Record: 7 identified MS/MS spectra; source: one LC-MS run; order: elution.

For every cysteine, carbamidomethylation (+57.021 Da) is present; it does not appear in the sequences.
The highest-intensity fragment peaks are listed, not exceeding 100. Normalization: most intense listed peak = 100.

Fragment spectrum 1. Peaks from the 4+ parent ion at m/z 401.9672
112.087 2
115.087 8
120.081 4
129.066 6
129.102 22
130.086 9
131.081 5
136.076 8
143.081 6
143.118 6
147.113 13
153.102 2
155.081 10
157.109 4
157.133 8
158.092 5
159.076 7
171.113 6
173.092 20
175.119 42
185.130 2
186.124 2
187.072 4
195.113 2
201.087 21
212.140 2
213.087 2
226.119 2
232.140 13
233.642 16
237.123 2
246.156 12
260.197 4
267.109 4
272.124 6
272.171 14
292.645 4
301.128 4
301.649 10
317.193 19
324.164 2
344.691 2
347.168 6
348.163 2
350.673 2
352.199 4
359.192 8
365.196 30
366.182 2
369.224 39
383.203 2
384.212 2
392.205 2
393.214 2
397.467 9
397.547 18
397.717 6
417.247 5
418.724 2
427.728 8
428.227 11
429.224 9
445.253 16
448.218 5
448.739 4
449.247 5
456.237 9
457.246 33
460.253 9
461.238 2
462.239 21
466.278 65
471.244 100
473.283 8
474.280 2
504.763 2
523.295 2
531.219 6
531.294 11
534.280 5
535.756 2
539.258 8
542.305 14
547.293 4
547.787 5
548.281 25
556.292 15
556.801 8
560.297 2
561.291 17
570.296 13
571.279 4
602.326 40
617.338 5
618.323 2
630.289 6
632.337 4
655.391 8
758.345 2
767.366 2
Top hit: RPVREESSPTPPPR 0.99
Formula: C68H113N23O22
Assigned peaks:
ion	m/z
imm R-NH3	112.087
y1-H2O	157.109
y1-NH3	158.092
y1	175.119
y4^2+	233.642
SSP internal	272.124
y2	272.171
y3-NH3	352.199
y3	369.224
b6^2+	384.212
PTPP internal	393.214
prec-H2O^4+	397.467
prec-H2O^4+ 13C	397.717
b7-H2O^2+	418.724
b7^2+	427.728
y4-NH3	449.247
b8-H2O^2+	462.239
y4	466.278
b8^2+	471.244
b10-H2O^2+	561.291
b10^2+	570.296

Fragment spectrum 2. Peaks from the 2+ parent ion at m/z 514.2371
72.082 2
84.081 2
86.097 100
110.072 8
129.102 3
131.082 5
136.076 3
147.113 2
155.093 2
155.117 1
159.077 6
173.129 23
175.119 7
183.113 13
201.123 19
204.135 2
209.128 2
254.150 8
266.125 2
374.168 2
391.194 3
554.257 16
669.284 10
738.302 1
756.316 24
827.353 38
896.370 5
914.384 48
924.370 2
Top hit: ISASDYSER 0.99
Formula: C42H66N12O18
Assigned peaks:
ion	m/z
imm L/I	86.097
SA-CO internal	131.082
imm Y	136.076
SA internal	159.077
a2	173.129
y1	175.119
b2-H2O	183.113
b2	201.123
b3-H2O	254.150
y3-NH3	374.168
y3	391.194
y4	554.257
y5	669.284
y6-H2O	738.302
y6	756.316
y7	827.353
y8-H2O	896.370
y8	914.384

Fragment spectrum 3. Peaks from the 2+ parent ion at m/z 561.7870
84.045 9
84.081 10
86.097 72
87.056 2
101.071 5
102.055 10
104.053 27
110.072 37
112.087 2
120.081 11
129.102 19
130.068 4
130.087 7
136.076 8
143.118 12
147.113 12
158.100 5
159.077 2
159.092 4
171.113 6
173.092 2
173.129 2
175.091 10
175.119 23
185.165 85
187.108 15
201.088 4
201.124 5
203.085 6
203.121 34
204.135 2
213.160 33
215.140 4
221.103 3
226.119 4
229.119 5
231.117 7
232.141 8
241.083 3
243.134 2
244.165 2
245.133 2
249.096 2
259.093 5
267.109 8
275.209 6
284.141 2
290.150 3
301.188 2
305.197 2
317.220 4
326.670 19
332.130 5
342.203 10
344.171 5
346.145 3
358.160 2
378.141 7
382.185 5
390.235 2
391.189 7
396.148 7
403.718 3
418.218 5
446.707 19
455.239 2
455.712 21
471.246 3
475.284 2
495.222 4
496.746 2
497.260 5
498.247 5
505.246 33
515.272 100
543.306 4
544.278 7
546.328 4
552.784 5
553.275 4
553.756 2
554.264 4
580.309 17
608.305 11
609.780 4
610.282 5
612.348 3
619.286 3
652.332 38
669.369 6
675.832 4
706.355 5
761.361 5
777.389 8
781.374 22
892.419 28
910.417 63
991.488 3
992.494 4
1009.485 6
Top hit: LVEEHPWGR 0.99
Formula: C51H75N15O14
Assigned peaks:
ion	m/z
imm E-H2O	84.045
imm L/I	86.097
imm E	102.055
imm H	110.072
imm R-NH3	112.087
imm W	159.092
y1	175.119
a2	185.165
VE-CO internal	201.124
b2	213.160
VE internal	229.119
y2	232.141
EE-H2O internal	241.083
EH-H2O internal	249.096
EE internal	259.093
EH internal	267.109
PW internal	284.141
y5^2+	326.670
b3	342.203
VEE internal	358.160
y6-H2O^2+	382.185
y6^2+	391.189
y3	418.218
y7-H2O^2+	446.707
y7^2+	455.712
b4	471.246
VEEH internal	495.222
y4-H2O	497.260
y4-NH3	498.247
y8^2+	505.246
y4	515.272
prec-H2O^2+	552.784
prec-NH3^2+	553.275
a5	580.309
b5	608.305
y5	652.332
y6	781.374
y7	910.417
y8	1009.485
Probably co-isolated: MVDACASAGIK, charge 2, m/z 561.77; its peaks: y1 147.113, b2 231.117, y3 317.220, b3 346.145, y5 475.284, y6 546.328, y7 706.355, y8 777.389, y9 892.419, y10 991.488

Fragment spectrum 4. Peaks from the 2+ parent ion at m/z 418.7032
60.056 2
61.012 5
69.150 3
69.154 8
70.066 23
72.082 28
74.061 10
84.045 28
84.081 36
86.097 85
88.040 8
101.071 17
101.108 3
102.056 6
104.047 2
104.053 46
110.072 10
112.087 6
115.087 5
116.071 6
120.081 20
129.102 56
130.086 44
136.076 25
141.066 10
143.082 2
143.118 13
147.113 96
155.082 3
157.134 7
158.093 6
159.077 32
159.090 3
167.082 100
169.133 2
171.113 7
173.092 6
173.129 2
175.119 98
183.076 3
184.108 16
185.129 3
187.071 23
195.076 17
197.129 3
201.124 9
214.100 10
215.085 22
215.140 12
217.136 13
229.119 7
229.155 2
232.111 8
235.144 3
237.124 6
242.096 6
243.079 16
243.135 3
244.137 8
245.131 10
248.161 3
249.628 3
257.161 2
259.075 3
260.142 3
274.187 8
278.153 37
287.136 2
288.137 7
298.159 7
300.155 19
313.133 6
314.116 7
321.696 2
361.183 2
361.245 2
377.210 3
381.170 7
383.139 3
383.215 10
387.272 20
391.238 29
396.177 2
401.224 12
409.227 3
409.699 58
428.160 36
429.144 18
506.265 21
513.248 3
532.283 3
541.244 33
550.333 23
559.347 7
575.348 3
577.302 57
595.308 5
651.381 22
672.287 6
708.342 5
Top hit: QMADLMK 0.99
Formula: C34H61N9O11S2
Assigned peaks:
ion	m/z
imm Q-NH3	84.045
imm K-NH3	84.081
imm L/I	86.097
imm D	88.040
a1	101.071
imm K	101.108
imm M	104.053
y1-H2O	129.102
y1-NH3	130.086
y1	147.113
AD-CO internal	159.077
AD internal	187.071
DL-CO internal	201.124
LM-CO internal	217.136
DL internal	229.119
a2	232.111
b2-H2O	242.096
b2-NH3	243.079
LM internal	245.131
y2-H2O	260.142
y2	278.153
ADL internal	300.155
b3-H2O	313.133
b3-NH3	314.116
y3	391.238
prec-H2O^2+	409.699
b4-H2O	428.160
b4-NH3	429.144
y4	506.265
b5-H2O	541.244
y5	577.302
b6-H2O	672.287
y6	708.342

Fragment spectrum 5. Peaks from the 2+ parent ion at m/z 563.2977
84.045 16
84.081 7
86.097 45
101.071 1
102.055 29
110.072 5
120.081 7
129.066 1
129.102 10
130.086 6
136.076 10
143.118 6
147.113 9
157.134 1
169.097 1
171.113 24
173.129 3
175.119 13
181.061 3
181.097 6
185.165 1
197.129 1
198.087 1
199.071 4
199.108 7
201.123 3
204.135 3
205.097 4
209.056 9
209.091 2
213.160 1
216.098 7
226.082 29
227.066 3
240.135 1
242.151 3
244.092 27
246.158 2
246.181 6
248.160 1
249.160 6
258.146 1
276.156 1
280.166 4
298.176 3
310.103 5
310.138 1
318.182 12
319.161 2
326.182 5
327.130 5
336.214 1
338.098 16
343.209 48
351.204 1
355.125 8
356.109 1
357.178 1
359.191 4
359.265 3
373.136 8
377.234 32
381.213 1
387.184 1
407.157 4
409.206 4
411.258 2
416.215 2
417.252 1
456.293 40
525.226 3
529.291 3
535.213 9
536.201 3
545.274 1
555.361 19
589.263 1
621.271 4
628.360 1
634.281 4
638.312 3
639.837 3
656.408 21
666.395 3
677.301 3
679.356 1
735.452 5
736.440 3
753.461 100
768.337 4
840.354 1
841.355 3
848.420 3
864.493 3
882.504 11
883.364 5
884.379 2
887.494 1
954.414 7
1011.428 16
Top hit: ENEPTVLPAR 0.99
Formula: C48H80N14O17
Assigned peaks:
ion	m/z
imm E-H2O	84.045
imm L/I	86.097
a1	102.055
PA internal	169.097
PT-CO internal	171.113
TV-CO internal	173.129
y1	175.119
PT-H2O internal	181.097
VL-CO internal	185.165
PT internal	199.108
TV internal	201.123
VL internal	213.160
a2	216.098
b2-H2O	226.082
b2-NH3	227.066
b2	244.092
y2	246.158
PTV-H2O internal	280.166
PTV internal	298.176
y3-NH3	326.182
y3	343.209
b3-H2O	355.125
b3-NH3	356.109
b3	373.136
y7^2+	377.234
PTVL internal	411.258
y4	456.293
y5	555.361
y6	656.408
y7-H2O	735.452
y7-NH3	736.440
y7	753.461
y8-H2O	864.493
y8	882.504

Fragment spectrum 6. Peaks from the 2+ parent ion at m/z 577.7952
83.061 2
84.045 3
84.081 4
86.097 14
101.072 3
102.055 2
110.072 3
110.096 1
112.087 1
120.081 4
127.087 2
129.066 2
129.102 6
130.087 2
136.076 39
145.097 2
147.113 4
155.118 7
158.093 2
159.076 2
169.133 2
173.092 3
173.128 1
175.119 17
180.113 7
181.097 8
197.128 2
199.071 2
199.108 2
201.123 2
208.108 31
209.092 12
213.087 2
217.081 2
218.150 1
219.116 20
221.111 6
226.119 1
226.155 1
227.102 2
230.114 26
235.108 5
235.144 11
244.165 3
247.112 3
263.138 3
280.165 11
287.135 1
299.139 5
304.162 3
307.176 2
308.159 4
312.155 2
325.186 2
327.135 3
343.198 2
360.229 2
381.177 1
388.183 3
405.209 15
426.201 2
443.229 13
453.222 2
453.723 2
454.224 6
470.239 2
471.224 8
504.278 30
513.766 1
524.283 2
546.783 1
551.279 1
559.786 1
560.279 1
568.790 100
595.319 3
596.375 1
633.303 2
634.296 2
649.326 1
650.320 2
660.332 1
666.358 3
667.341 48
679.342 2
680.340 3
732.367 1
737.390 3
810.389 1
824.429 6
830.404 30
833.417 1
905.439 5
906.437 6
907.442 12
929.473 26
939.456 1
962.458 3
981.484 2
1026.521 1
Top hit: QPVYYVTER 0.99
Formula: C53H79N13O16
Assigned peaks:
ion	m/z
imm E-H2O	84.045
a1	101.072
imm E	102.055
imm R-NH3	112.087
imm Y	136.076
y1-NH3	158.093
PV-CO internal	169.133
VT-CO internal	173.128
y1	175.119
PV internal	197.128
VT internal	201.123
b2-H2O	208.108
b2-NH3	209.092
b2	226.119
VY-CO internal	235.144
VY internal	263.138
y2-NH3	287.135
YY-CO internal	299.139
y2	304.162
b3-H2O	307.176
b3-NH3	308.159
b3	325.186
YY internal	327.135
y3-NH3	388.183
y3	405.209
VYY internal	426.201
b4-H2O	470.239
b4-NH3	471.224
y4	504.278
y8^2+	513.766
prec-H2O^2+	568.790
b5-H2O	633.303
y5-H2O	649.326
y5-NH3	650.320
y5	667.341
b6-H2O	732.367
y6	830.404
b7-H2O	833.417
y7	929.473
b8-H2O	962.458
y8	1026.521

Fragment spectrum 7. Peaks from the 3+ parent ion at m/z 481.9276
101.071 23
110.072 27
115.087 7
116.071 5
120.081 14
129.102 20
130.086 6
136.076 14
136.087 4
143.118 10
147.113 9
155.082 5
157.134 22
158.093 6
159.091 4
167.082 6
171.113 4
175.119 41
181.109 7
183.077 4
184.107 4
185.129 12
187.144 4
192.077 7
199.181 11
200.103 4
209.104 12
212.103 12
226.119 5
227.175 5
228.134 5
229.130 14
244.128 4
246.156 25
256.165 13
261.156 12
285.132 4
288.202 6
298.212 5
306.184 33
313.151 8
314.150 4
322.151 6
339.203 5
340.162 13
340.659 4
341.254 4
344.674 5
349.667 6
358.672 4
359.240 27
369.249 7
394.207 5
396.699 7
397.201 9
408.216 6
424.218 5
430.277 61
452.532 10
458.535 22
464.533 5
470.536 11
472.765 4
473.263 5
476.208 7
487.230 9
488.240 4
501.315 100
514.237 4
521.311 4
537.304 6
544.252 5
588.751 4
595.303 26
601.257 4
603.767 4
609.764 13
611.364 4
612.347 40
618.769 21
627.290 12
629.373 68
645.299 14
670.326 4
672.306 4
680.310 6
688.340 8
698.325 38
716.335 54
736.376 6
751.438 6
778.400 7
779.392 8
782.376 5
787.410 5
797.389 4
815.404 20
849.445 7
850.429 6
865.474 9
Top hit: TTHFGTAVQAAIAR 0.99
Formula: C63H102N20O19
Assigned peaks:
ion	m/z
imm Q	101.071
imm H	110.072
imm F	120.081
AV-CO internal	143.118
AI-CO internal	157.134
y1-NH3	158.093
AV internal	171.113
y1	175.119
AI internal	185.129
QA internal	200.103
VQ internal	228.134
y2-NH3	229.130
y2	246.156
AAI internal	256.165
HF internal	285.132
b6-H2O^2+	314.150
b3-H2O	322.151
b3	340.162
b7-H2O^2+	349.667
b7^2+	358.672
y3	359.240
y4	430.277
b4	487.230
y5	501.315
b5	544.252
y6-NH3	612.347
b6-H2O	627.290
y6	629.373
b6	645.299
a7	688.340
b7-H2O	698.325
b7	716.335
a8	787.410
b8-H2O	797.389
b8	815.404

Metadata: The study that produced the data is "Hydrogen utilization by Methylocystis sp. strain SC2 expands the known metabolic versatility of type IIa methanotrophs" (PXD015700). This one is from Methylocystis hydrogenophila. Cell pellets lysed by sonication in 2% sodium deoxycholate with TCEP at 95 °C, alkylated with iodoacetamide, digested with LysC and trypsin, SDC removed with TFA, C18 desalted; label-free LC-MS/MS on Q Exactive. Sample details: strain: SC2; material: cells. Enzyme: trypsin. Data were collected on Q Exactive.